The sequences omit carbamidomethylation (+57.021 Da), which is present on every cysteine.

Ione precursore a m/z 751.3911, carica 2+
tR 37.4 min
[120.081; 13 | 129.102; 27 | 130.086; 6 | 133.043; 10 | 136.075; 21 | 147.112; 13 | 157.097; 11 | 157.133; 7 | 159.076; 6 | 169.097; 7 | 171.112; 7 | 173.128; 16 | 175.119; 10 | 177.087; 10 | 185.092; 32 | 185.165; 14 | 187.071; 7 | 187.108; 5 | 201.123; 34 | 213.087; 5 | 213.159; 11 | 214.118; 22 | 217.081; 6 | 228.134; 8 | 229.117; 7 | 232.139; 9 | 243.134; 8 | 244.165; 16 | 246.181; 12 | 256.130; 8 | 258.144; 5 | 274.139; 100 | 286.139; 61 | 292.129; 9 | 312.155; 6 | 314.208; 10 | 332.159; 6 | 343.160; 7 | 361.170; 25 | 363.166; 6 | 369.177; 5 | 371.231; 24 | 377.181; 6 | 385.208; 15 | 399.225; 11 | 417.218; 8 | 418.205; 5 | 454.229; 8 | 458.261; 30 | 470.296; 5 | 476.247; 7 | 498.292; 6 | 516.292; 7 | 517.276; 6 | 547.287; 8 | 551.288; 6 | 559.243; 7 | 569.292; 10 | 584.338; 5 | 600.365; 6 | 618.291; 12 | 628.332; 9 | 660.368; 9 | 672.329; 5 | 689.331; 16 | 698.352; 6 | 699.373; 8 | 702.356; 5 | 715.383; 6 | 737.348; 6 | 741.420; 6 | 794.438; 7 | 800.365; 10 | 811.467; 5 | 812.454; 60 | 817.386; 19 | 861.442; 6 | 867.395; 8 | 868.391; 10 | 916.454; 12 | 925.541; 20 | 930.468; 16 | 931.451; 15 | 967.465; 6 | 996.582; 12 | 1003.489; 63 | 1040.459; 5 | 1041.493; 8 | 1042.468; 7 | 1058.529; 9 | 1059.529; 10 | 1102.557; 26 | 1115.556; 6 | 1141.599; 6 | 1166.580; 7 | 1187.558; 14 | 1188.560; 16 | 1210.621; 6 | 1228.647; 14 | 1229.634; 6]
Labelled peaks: y(2) +SA (177.09) | y(3) +P (274.14) | y(4) +S (361.17) | b(6) (584.34) | b(7) +D (699.37) | b(8) +I (812.45) | b(9) +I (925.54) | b(11) +SE (1141.60) | b(12) +S (1228.65) | y(2)-H2O (159.08) | y(3)-H2O (256.13) | y(4)-H2O (343.16) | y(6)-H2O (559.24) | y(7)-H2O (672.33) | b(8)-H2O (794.44) | b(12)-H2O (1210.62) | b(14)-NH3++ (698.35) | a(2) (157.13) | internal IIS (314.21) | internal LKE (371.23)
Ranking:
  ALKEAADIISESPSA 98%
Molecular formula: C64H108N16O25 | Error: +0.3 ppm | Share of listed intensity explained: 26% | Cleavages seen: 7 of 14 | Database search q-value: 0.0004 | Taxon: Stylophora pistillata | Neutral mass: 1500.768 Da
Another precursor seems to contribute: LGDIVSVQACPDVK/2 at m/z 750.89, with y(1) (147.11) | b(2) (171.11) | y(2) (246.18) | b(3) (286.14) | b(4) (399.23) | y(4) (458.26) | b(5) (498.29) | y(5) (618.29) | y(6) (689.33) | y(7) (817.39) | y(8) (916.45) | y(9) (1003.49) | y(10) (1102.56)

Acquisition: Digestion: trypsin. The method of fragmentation was HCD.